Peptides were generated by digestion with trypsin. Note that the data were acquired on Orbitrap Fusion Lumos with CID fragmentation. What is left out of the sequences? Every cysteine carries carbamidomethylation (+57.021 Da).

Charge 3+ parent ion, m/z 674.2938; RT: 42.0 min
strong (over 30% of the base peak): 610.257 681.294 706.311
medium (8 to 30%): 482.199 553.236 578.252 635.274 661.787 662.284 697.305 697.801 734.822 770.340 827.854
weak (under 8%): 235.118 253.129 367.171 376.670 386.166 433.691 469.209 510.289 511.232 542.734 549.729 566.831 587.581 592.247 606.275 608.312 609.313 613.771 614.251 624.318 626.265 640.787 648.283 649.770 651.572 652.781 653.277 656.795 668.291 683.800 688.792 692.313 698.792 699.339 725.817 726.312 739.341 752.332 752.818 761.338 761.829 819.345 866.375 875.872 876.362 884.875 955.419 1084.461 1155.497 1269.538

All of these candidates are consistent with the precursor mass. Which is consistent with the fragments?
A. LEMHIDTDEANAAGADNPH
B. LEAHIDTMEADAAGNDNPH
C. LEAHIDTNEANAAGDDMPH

The answer is A. Matched b and y ion counts: 26 for A, 8 for B and 4 for C.

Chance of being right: 99%
Explained peaks: 235.118 is y2-H2O, 253.129 is y2, 367.171 is y3, 376.670 is y8(2+), 386.166 is internal EANA, 433.691 is y9(2+), 469.209 is y10(2+), 482.199 is y4, 511.232 is b4, 542.734 is b9(2+), 553.236 is y5, 578.252 is b10(2+), 592.247 is y6-H2O, 610.257 is y6, 624.318 is b5, 626.265 is b11-H2O(2+), 635.274 is b11(2+), 661.787 is b12-H2O(2+), 662.284 is b12-NH3(2+), 668.291 is precursor-H2O(3+), 681.294 is y7, 697.305 is b13-H2O(2+), 697.801 is b13-NH3(2+), 706.311 is b13(2+), 725.817 is b14-H2O(2+), 726.312 is b14-NH3(2+), 734.822 is b14(2+), 739.341 is b6, 752.332 is y8, 761.338 is b15-H2O(2+), 761.829 is b15-NH3(2+), 770.340 is b15(2+), 819.345 is b16-NH3(2+), 827.854 is b16(2+), 866.375 is y9, 875.872 is b17-H2O(2+), 876.362 is b17-NH3(2+), 884.875 is b17(2+), 955.419 is b8, 1084.461 is b9, 1155.497 is b10, 1269.538 is b11